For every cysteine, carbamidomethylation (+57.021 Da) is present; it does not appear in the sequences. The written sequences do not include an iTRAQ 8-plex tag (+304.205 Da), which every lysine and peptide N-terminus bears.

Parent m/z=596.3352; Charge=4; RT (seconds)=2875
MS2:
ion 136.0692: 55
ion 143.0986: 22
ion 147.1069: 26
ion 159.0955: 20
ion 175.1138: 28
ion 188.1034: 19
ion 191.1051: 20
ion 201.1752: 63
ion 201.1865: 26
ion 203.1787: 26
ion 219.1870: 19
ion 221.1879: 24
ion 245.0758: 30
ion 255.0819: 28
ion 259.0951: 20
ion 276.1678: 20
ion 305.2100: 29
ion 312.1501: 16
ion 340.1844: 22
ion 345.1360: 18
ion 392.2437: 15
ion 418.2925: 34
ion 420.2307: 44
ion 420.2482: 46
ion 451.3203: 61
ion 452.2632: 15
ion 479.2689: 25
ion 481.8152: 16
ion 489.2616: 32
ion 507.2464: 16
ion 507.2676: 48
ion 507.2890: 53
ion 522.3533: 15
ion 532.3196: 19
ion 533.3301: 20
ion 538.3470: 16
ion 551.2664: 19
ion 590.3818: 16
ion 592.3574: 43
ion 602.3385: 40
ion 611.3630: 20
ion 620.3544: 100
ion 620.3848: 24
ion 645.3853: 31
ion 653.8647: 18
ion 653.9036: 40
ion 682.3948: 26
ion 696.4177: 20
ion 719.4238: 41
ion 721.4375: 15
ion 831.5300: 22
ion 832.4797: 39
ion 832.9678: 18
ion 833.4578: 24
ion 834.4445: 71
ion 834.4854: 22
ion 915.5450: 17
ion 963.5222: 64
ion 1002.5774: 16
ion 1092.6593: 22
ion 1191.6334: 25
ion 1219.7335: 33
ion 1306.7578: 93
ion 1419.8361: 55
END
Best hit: DSLVDELSQELELRK
P(correct): 0.99
Theoretical neutral mass: 2381.3263 Da | Error: -6.1 ppm | Explained intensity: 38% | Backbone bonds with an ion: 9 of 14 | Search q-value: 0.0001 | Order not shown by the fragments: D1-S2, Q9-E10, L11-R14
Annotation: 305.2100: intact tag | 345.1360: SQE internal | 392.2437: a1 | 451.3203: y1 | 479.2689: a2 | 481.8152: y5 2+ | 489.2616: b2-H2O | 507.2676: b2 | 590.3818: y2-NH3 | 592.3574: a3 | 602.3385: b3-H2O | 620.3544: b3 | 719.4238: b4 | 831.5300: y4-H2O | 834.4445: b5 | 1219.7335: y7 | 1306.7578: y8 | 1419.8361: y9

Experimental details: The material is from Arachis hypogaea. Sample details: run type: fraction series; material: shell; extract: high-pH reversed-phase peptide fraction; itraq channels: mixed treatment conditions. Digestion of the proteins employed trypsin. Mass spectrometer: TripleTOF 5600.